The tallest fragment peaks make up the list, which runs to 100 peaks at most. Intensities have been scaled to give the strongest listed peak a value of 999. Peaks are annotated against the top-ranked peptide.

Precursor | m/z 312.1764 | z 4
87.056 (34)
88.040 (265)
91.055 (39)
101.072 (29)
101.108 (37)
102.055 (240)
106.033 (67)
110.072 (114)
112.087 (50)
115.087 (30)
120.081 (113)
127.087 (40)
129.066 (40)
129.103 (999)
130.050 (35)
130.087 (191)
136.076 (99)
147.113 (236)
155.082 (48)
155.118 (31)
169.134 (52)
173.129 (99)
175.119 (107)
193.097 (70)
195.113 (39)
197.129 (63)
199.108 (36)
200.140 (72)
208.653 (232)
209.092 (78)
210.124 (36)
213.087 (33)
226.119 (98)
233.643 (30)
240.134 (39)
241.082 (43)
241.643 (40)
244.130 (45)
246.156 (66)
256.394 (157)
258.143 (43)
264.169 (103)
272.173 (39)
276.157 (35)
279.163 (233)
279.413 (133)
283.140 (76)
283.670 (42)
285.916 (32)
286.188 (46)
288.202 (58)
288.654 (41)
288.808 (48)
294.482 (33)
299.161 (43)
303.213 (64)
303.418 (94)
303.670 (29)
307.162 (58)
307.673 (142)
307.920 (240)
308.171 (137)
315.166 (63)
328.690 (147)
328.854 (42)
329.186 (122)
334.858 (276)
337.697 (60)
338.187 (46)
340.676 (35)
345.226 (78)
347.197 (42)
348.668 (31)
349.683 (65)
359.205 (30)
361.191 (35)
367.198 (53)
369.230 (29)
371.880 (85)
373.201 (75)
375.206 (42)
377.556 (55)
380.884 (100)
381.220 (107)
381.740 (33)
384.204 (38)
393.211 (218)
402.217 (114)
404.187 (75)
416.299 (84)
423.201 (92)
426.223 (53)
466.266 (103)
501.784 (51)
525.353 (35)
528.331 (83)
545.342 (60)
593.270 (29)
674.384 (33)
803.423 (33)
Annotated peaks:
147.11: y_1 +K
303.21: y_2 +R
416.30: y_3 +L
208.65: y_3++
545.34: y_4 +E
674.38: y_5 +E
337.70: y_5++
803.42: y_6 +E
402.22: y_6++
466.27: y_7++ +K
501.78: y_8++ +A
334.86: y_8+++
377.56: y_9+++ +K
244.13: b_2 +DK
315.17: b_3 +A
367.20: b_9+++
129.10: y_1-H2O
130.09: y_1-NH3
286.19: y_2-NH3
200.14: y_3-NH3++
264.17: y_4-H2O++
328.69: y_5-H2O++
329.19: y_5-NH3++
393.21: y_6-H2O++
226.12: b_2-H2O
88.04: a_1
307.67: precursor-H2O++++
307.92: precursor-NH3++++
101.11: imm. K
102.06: imm. E
112.09: imm. R-NH3
308.17: precursor-NH3++++ iso1
Top hit: DKAKEEELRK
Chance of being right: 0.99
Modifications: none
Formula: C52H92N16O19
Monoisotopic mass: 1244.6725 Da
Measured neutral mass: 1244.676 Da

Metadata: Species of origin: Homo sapiens. Experimental condition: material: glioblastoma cell line cells. Dissociation method: HCD.